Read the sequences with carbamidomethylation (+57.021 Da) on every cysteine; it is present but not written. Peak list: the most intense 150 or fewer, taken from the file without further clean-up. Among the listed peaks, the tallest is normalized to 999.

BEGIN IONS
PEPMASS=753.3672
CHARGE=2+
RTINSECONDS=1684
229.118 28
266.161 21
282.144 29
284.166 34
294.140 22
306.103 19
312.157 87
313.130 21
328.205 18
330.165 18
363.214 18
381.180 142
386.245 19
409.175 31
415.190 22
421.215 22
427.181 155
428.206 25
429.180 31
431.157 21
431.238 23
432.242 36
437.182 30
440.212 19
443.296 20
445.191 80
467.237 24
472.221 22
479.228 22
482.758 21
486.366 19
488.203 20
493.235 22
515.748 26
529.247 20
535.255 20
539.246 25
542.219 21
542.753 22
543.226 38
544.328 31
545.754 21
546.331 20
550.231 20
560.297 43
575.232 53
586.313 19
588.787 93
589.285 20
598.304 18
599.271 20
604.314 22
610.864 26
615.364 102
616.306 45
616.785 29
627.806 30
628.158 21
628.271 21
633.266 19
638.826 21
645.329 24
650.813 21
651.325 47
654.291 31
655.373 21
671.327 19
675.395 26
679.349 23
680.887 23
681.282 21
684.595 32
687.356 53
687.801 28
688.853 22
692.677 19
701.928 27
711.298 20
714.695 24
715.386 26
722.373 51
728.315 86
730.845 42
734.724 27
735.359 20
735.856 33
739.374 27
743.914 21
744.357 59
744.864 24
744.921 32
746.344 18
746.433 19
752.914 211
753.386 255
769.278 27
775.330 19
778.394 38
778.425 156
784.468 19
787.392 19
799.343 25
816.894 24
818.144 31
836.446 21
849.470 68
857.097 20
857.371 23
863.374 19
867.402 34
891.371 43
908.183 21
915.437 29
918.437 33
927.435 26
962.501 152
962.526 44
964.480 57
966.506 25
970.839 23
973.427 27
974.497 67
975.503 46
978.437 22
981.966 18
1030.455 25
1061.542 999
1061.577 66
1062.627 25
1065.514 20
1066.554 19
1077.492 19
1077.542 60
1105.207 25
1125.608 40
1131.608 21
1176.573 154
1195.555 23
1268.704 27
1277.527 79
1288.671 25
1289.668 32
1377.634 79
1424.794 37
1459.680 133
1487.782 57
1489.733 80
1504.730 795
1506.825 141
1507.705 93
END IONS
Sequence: ESLDPDAYALFHK (confidence 99%)
Modified residues: none; Chemical formula: C69H100N16O22; Calculated mass: 1504.7198 Da; Precursor mass error: +0.0 ppm
Assignments:
- 266.161: y2-H2O
- 312.157: b3-H2O
- 330.165: b3
- 427.181: b4-H2O
- 431.238: y3
- 445.191: b4
- 544.328: y4
- 588.787: y10(2+)
- 589.285: y10(2+) 13C
- 615.364: y5
- 645.329: y11(2+)
- 688.853: y12(2+)
- 728.315: b7
- 744.357: p-H2O(2+)
- 744.864: p-H2O(2+) 13C
- 778.425: y6
- 849.470: y7
- 863.374: a8
- 891.371: b8
- 964.480: y8
- 1061.542: y9
- 1176.573: y10
- 1289.668: y11

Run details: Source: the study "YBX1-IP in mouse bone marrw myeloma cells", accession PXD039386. This one is from Mus musculus. Sample details: material: bone marrow myeloma cells; treatment: immunoprecipitation with anti-YBX1 antibody; extract: YBX1 immunoprecipitate, in-gel trypsin digest. Proteins were subjected to digestion with trypsin. Acquisition details: instrument Q Exactive HF, fragmentation CID.